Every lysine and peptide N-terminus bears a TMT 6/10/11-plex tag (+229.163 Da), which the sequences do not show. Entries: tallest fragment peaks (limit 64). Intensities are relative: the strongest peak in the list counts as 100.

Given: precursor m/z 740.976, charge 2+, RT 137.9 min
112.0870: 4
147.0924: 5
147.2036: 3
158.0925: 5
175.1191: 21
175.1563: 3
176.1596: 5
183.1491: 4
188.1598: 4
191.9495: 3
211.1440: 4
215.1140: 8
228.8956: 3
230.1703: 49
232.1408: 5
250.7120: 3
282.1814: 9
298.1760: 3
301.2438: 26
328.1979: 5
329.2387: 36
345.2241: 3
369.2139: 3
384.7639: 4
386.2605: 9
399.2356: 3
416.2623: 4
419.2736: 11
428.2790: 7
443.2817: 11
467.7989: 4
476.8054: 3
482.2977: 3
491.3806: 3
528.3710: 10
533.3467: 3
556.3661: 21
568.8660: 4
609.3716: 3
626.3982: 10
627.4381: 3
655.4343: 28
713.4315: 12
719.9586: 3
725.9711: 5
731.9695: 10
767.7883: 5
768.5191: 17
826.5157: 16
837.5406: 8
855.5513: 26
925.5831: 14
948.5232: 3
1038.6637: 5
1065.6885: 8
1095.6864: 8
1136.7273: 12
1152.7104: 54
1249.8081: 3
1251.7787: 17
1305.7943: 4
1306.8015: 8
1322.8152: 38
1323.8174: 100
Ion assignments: 175.1191 (y1 +R), 232.1408 (y2 +G), 345.2241 (y3 +I), 416.2623 (y4 +A), 626.3982 (y6 +PL), 713.4315 (y7 +S), 826.5157 (y8 +I), 925.5831 (y9 +V), 1038.6637 (y10 +L), 1095.6864 (y11 +G), 1152.7104 (y12 +G), 329.2387 (b1 +V), 386.2605 (b2 +G), 443.2817 (b3 +G), 556.3661 (b4 +L), 655.4343 (b5 +V), 768.5191 (b6 +I), 855.5513 (b7 +S), 1065.6885 (b9 +PL), 1136.7273 (b10 +A), 1249.8081 (b11 +I), 158.0925 (y1-NH3), 215.1140 (y2-NH3), 328.1979 (y3-NH3), 399.2356 (y4-NH3), 609.3716 (y6-NH3), 837.5406 (b7-H2O), 301.2438 (a1), 528.3710 (a4), 627.4381 (a5), 731.9695 (parent-H2O^2), 183.1491 (internal-PL-CO), 211.1440 (internal-PL), 282.1814 (internal-PLA), 298.1760 (internal-ISP), 369.2139 (internal-SPLA), 112.0870 (immonium R-NH3), 230.1703 (cleaved tag)
Rank 1: VGGLVISPLAIGR
Probability: 99%
Formula: C65[13C]4H122N17[15N]O17; Matched intensity: 66%; Bond coverage: 11 of 12; From protein: Cell division protein FtsA (ftsA, A0A180A5R2); Protein positions: 180-192; Protein's organism: Lacticaseibacillus rhamnosus; Observed mass: 1479.937 Da; Stretches of unproven order: P8-L9

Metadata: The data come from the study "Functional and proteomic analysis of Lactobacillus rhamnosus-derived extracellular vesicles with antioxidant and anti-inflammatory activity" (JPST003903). The sample originates from Lacticaseibacillus rhamnosus. The sample: strain: BS-Pro-8 (KCTC 15876BP); material: bacterial vesicles (extracellular vesicles and cell-derived vesicles, pooled); method: TMT 6-plex, nano-LC C18, Orbitrap Exploris 480; tmt channels: extracellular vesicles and cell-derived vesicles. Digestion protease: trypsin. Fragmentation type: HCD.